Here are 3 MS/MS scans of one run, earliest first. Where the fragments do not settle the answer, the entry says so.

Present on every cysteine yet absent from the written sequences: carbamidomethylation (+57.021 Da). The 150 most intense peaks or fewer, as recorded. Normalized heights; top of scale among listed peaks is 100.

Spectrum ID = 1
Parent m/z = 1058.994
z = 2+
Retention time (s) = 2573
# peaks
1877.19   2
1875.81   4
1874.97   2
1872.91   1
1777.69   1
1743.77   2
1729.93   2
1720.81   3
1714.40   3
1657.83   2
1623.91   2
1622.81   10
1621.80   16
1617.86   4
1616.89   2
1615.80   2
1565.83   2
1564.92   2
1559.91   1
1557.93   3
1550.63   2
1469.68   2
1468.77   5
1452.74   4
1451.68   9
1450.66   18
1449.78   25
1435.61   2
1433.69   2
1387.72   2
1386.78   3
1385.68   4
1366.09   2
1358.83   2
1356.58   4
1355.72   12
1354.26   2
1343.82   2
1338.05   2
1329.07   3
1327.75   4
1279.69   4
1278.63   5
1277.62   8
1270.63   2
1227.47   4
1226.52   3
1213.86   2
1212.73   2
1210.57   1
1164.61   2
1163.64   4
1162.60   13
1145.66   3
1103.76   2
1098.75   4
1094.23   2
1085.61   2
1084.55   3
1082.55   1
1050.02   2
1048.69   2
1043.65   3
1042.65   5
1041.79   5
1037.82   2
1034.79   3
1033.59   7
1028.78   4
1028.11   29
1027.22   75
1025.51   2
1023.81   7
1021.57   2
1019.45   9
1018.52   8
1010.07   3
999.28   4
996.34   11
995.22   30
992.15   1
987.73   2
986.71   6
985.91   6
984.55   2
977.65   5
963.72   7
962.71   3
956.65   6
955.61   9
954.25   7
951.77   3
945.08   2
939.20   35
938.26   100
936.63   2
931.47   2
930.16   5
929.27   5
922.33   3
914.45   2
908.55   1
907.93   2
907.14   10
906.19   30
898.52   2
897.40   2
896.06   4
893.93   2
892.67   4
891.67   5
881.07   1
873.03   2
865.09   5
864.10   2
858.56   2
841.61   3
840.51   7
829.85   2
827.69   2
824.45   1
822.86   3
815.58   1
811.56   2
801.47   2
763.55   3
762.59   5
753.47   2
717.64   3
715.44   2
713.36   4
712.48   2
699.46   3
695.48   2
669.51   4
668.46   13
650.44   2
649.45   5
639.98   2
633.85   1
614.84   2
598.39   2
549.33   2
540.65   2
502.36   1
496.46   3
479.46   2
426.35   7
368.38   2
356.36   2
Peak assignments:
b5-NH3	479.46
b5	496.46
y5	649.45
b7	668.46
b7 isotope	669.51
y6	762.59
y6 isotope	763.55
y15 2+	811.56
b9	840.51
b9 isotope	841.61
y7	891.67
y7 isotope	892.67
y18 2+	938.26
b10	955.61
b10 isotope	956.65
y8	962.71
y19 2+	995.22
y9	1033.59
b11	1084.55
b11 isotope	1085.61
y10-NH3	1145.66
y10	1162.60
y10 isotope	1163.64
y11	1277.62
y11 isotope	1278.63
b14	1355.72
b14 isotope	1356.58
y13	1449.78
y13 isotope	1450.66
b15	1468.77
b15 isotope	1469.68
y14	1564.92
y14 isotope	1565.83
y15	1621.80
y15 isotope	1622.81
y16	1720.81
y18	1874.97
Best hit: KNPGVGN[Deamidated]GDDEAAELM[Oxidation]QQVK
How sure: almost certain
Explained intensity: 42%; Protein: Microtubule-associated protein RP/EB family member 1 (Mapre1, Q61166); Residues: 182-201; Species: Mus musculus

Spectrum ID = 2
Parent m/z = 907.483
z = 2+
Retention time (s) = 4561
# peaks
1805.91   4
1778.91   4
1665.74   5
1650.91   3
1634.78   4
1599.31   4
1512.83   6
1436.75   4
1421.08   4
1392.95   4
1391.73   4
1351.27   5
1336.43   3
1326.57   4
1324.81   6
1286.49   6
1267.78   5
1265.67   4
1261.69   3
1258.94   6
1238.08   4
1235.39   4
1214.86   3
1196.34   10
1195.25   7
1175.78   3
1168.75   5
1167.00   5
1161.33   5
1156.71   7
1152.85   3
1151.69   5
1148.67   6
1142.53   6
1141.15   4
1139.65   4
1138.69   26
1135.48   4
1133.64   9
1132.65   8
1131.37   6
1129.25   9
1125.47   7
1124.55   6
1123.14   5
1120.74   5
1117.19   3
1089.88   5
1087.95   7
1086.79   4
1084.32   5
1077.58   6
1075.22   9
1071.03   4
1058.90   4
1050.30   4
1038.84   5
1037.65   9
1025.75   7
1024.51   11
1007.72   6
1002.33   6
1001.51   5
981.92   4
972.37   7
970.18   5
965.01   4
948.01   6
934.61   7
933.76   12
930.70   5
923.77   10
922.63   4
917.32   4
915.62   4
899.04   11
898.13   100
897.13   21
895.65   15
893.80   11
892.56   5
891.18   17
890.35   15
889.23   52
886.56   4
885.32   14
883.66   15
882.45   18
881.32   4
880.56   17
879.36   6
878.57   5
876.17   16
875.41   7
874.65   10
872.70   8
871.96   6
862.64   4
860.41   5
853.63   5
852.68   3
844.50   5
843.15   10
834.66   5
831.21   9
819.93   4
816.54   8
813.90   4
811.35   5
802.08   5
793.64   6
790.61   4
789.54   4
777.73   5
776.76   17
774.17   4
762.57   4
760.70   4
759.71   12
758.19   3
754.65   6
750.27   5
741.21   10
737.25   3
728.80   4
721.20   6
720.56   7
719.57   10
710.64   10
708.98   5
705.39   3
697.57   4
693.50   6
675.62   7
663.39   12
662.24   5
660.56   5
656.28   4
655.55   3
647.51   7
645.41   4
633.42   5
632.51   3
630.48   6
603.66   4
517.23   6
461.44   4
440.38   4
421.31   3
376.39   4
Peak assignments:
y3	421.31
y5-H2O	645.41
y5	663.39
y11-H2O 2+	710.64
y11 2+	719.57
y6 or y12 2+	776.76
b6	789.54
prec-H2O 2+	898.13
y7	923.77
y8	1024.51
b8	1037.65
b8 isotope	1038.84
y9-H2O	1120.74
b9-H2O	1132.65
b9-NH3	1133.64
y9	1138.69
y9 isotope	1139.65
y10	1324.81
b12-NH3	1512.83
Best hit: FLDLWNTFLLEHHK picked at isotope +1
How sure: almost certain
Explained intensity: 23%; Protein: DCN1-like protein 2 (Dcun1d2, Q8BZJ7); Residues: 192-205; Species: Mus musculus

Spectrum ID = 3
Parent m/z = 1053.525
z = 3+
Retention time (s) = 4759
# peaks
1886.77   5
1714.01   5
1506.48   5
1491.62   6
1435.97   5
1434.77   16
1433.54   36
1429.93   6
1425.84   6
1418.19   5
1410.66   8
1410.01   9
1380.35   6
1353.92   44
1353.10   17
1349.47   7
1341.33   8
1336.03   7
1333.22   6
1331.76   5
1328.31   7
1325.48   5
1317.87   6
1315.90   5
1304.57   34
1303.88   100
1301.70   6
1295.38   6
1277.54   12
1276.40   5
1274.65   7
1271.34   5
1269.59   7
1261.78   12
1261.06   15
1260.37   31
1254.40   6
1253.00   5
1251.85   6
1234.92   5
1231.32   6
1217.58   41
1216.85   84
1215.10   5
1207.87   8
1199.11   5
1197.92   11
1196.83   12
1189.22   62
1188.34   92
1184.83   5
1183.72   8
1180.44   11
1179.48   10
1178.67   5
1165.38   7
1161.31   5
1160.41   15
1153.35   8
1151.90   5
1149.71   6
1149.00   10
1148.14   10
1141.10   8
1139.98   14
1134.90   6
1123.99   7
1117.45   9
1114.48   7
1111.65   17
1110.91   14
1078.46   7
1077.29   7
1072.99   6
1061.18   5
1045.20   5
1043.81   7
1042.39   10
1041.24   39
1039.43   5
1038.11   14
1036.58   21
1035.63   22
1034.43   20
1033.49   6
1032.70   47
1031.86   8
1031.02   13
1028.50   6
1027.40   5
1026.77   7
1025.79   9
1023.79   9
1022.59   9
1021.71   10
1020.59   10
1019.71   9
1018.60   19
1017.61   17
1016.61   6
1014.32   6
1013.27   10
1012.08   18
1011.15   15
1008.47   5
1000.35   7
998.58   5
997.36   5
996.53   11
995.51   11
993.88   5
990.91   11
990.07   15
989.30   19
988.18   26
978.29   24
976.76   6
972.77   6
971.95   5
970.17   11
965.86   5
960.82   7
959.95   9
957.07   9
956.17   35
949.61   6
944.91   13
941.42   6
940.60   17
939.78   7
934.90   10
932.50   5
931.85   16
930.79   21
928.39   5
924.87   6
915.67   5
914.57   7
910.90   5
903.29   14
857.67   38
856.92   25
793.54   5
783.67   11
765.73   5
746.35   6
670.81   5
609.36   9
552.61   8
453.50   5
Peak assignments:
b4	453.50
b5	552.61
b8	783.67
b17 2+	857.67
y26 3+	940.60
y16 2+	959.95
y27 3+	978.29
b19 2+	995.51
b11-H2O	1018.60
b11-H2O isotope	1019.71
y19 2+	1111.65
y20 2+	1139.98
b12	1183.72
b12 isotope	1184.83
y21 2+	1188.34
y22 2+	1216.85
y23 2+	1260.37
y24 2+	1303.88
y25 2+	1353.92
y26 2+	1410.01
b17	1714.01
Best hit: LLILVSSGPGVFGNDEN[Deamidated]EFICHLGQPGCK
How sure: about even
Also possible: LLILVSSGPGVFGN[Deamidated]DENEFICHLGQPGCK (less likely); LLILVSSGPGVFGNDENEFICHLGQ[Deamidated]PGCK (less likely); LLILVSSGPGVFGNDENEFICHLGQPGCK picked at isotope +1 (less likely)
Either deamidation, or the instrument picked a heavier isotope.

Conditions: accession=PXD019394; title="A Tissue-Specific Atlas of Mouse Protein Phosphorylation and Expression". The sample was taken from Mus musculus. Enzymatic digestion was performed using trypsin. Fragmentation was carried out by CID, with LTQ Orbitrap as the instrument. Fragment tolerance: 0.5 m/z.